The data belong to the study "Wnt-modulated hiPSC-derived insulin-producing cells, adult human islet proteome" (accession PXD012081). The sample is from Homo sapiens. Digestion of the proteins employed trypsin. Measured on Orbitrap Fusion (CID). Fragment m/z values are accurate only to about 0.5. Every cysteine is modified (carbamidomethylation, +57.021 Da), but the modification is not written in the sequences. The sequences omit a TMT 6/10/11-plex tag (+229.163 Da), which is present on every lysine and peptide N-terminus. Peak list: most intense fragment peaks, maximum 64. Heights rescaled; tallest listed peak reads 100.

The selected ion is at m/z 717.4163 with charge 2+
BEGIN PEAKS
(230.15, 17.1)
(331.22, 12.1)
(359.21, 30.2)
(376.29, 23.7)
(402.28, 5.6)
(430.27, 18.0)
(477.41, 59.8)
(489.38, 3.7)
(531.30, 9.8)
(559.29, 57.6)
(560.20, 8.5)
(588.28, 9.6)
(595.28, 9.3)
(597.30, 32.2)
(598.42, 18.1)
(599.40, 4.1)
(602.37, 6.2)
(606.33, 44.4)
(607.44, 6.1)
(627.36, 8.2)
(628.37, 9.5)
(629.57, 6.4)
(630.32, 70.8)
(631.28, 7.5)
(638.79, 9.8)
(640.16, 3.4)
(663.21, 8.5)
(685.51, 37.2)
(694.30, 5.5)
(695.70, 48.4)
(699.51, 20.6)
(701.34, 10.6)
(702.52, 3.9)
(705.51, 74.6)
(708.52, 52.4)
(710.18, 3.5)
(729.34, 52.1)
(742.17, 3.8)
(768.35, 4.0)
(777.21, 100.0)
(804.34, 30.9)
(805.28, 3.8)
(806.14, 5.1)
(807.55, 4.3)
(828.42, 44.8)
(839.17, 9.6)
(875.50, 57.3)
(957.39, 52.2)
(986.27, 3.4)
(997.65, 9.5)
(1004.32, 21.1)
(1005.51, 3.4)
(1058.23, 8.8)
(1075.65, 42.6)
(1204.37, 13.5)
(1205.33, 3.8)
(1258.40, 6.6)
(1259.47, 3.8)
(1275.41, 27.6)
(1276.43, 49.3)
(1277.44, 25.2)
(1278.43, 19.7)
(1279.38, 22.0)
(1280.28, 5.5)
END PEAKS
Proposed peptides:
- EAEAVVETK (prob. 99%)
Theoretical neutral mass: 1432.8179 Da
Error: +0.1 ppm
Cleavages seen: 8 of 8
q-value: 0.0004
Protein: Peptidyl-glycine alpha-amidating monooxygenase (PAM, P19021)
Location: 829-837
Species: Homo sapiens
Neutral mass: 1432.818 Da
Order not shown by the fragments: none
Peak annotations:
BEGIN PEAKS
(230.15, 17.1) = unknown
(331.22, 12.1) = a1+
(359.21, 30.2) = b1+
(376.29, 23.7) = y1+
(402.28, 5.6) = a2+
(430.27, 18.0) = b2+
(477.41, 59.8) = y2+
(489.38, 3.7) = unknown
(531.30, 9.8) = a3+
(559.29, 57.6) = b3+
(560.20, 8.5) = b3+ M+1
(588.28, 9.6) = y3-H2O+
(595.28, 9.3) = unknown
(597.30, 32.2) = unknown
(598.42, 18.1) = unknown
(599.40, 4.1) = unknown
(602.37, 6.2) = a4+
(606.33, 44.4) = y3+
(607.44, 6.1) = y3+ M+1
(627.36, 8.2) = unknown
(628.37, 9.5) = unknown
(629.57, 6.4) = unknown
(630.32, 70.8) = b4+
(631.28, 7.5) = b4+ M+1
(638.79, 9.8) = unknown
(640.16, 3.4) = unknown
(663.21, 8.5) = unknown
(685.51, 37.2) = unknown
(694.30, 5.5) = unknown
(695.70, 48.4) = unknown
(699.51, 20.6) = unknown
(701.34, 10.6) = a5+
(702.52, 3.9) = unknown
(705.51, 74.6) = y4+
(708.52, 52.4) = p-H2O++
(710.18, 3.5) = unknown
(729.34, 52.1) = b5+
(742.17, 3.8) = unknown
(768.35, 4.0) = unknown
(777.21, 100.0) = unknown
(804.34, 30.9) = y5+
(805.28, 3.8) = y5+ M+1
(806.14, 5.1) = unknown
(807.55, 4.3) = unknown
(828.42, 44.8) = b6+
(839.17, 9.6) = unknown
(875.50, 57.3) = y6+
(957.39, 52.2) = b7+
(986.27, 3.4) = unknown
(997.65, 9.5) = unknown
(1004.32, 21.1) = unknown
(1005.51, 3.4) = unknown
(1058.23, 8.8) = unknown
(1075.65, 42.6) = y8+
(1204.37, 13.5) = unknown
(1205.33, 3.8) = unknown
(1258.40, 6.6) = unknown
(1259.47, 3.8) = unknown
(1275.41, 27.6) = unknown
(1276.43, 49.3) = unknown
(1277.44, 25.2) = unknown
(1278.43, 19.7) = unknown
(1279.38, 22.0) = unknown
(1280.28, 5.5) = unknown
END PEAKS